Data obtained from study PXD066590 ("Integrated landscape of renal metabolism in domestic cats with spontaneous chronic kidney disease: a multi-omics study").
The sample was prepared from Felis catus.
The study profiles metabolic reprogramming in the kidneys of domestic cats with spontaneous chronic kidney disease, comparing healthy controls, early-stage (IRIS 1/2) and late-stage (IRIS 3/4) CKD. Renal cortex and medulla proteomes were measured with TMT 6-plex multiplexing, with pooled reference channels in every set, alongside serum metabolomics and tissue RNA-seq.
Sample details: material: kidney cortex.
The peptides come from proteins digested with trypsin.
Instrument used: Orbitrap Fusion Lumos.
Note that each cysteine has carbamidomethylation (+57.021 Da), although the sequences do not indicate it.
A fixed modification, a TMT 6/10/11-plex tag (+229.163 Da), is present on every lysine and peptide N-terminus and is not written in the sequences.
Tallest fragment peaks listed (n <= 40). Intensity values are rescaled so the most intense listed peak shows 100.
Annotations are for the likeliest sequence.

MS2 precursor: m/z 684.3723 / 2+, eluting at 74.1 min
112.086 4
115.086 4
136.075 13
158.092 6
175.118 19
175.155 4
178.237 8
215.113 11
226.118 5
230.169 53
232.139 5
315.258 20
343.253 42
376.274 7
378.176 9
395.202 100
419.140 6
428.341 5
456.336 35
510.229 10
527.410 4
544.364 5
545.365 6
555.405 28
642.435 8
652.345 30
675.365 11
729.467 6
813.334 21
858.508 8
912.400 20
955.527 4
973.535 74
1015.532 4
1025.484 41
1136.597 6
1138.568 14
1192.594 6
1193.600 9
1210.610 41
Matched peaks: 175.118 is y1+ +R, 232.139 is y2+ +G, 395.202 is y3+ +Y, 510.229 is y4+ +D, 813.334 is y7+ +SSE, 912.400 is y8+ +V, 1025.484 is y9+ +L, 343.253 is b1+ +L, 456.336 is b2+ +L, 555.405 is b3+ +V, 642.435 is b4+ +S, 729.467 is b5+ +S, 858.508 is b6+ +E, 973.535 is b7+ +D, 1136.597 is b8+ +Y, 158.092 is y1-NH3+, 215.113 is y2-NH3+, 378.176 is y3-NH3+, 955.527 is b7-H2O+, 315.258 is a1+, 428.341 is a2+, 527.410 is a3+, 675.365 is p-H2O++, 419.140 is internal SSED, 112.086 is imm(R-NH3), 136.075 is imm(Y), 230.169 is intact tag
Best candidate: LLVSSEDYGR
Confidence: almost certain
Next best: nothing close
Calculated mass: 1366.7295 Da; Cleavages seen: 9 of 9; Protein: Spectrin alpha, non-erythrocytic 1 (SPTAN1, A0ABI8AFI9); Stretches of unproven order: none